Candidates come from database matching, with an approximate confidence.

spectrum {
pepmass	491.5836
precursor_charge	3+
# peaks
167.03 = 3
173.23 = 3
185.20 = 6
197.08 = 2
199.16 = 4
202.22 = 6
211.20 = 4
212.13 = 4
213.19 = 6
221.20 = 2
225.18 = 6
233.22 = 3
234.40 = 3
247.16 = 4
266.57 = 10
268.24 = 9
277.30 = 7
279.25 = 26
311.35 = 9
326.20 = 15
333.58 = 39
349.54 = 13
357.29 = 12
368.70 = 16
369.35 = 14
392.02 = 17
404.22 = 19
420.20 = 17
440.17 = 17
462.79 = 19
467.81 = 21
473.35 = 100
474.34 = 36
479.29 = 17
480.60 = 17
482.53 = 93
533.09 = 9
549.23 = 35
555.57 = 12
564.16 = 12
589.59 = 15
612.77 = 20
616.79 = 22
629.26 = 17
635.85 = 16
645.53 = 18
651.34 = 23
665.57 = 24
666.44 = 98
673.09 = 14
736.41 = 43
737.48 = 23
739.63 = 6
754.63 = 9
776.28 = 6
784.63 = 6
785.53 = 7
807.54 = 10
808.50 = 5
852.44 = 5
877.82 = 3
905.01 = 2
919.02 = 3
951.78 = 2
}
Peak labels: 666.44 -> y6 | 333.58 -> y6^2 | 369.35 -> y7^2 | 279.25 -> b2 | 736.41 -> b6 | 368.70 -> b6^2 | 807.54 -> b7 | 404.22 -> b7^2
Call: FMC[Carbamidomethyl]LIAAPEGVEK[Label:13C(6)15N(2)]
Estimated probability: 55%
Observed mass: 1471.729 Da

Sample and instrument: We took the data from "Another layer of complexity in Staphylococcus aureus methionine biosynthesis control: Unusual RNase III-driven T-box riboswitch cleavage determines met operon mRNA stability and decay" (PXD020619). The sample analysed here came from Staphylococcus aureus subsp. aureus str. Newman. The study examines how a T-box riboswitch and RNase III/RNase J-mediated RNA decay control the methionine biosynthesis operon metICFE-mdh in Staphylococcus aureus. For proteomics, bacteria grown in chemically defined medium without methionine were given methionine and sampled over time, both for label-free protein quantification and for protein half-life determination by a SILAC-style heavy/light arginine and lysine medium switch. Sample details: strain: Newman; material: cells; medium: chemically defined medium without methionine; treatment: methionine addition after methionine deprivation; dose: 10 mM methionine. The peptides come from proteins digested with trypsin. Fragment tolerance: 0.5 m/z.